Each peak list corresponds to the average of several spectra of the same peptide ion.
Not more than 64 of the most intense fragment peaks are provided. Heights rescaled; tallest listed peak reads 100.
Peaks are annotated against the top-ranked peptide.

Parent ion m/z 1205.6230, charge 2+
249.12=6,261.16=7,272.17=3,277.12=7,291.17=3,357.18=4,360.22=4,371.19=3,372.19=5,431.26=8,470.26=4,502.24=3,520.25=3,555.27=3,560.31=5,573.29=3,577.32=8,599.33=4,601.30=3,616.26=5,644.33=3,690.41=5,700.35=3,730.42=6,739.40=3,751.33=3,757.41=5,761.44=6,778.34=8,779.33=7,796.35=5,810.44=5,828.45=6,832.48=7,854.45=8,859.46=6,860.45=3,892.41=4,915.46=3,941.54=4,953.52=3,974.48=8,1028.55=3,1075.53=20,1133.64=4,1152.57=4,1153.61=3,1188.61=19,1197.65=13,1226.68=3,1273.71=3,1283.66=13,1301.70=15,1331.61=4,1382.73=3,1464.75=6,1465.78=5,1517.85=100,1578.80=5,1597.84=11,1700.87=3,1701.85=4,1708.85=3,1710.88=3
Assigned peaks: 261.16 [y2+ +NK]; 360.22 [y3+ +V]; 431.26 [y4+ +A]; 560.31 [y5+ +E]; 730.42 [y7+ +GL]; 859.46 [y8+ +E]; 974.48 [y9+ +D]; 1075.53 [y10+ +T]; 1188.61 [y11+ +L]; 1301.70 [y12+ +L]; 1464.75 [y13+ +Y]; 1708.85 [y15+ +EN[Deamidated]]; 371.19 [GLEA internal]; 1465.78 [y13+ iso1]
Interpretation: LAKEFLEN[Deamidated]YLLTDEGLEAVNK
ID confidence: high, 99%
Chemical formula: C109H172N24O37; Theoretical neutral mass: 2409.2315 Da; Matched intensity: 26%; Bonds covered: 12 of 20; From protein: Maltose/maltodextrin-binding periplasmic protein (malE, P0AEX9); Position in protein: 301-321; Organism: Escherichia coli

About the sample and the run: organism=Escherichia coli. Method used for fragmentation: HCD.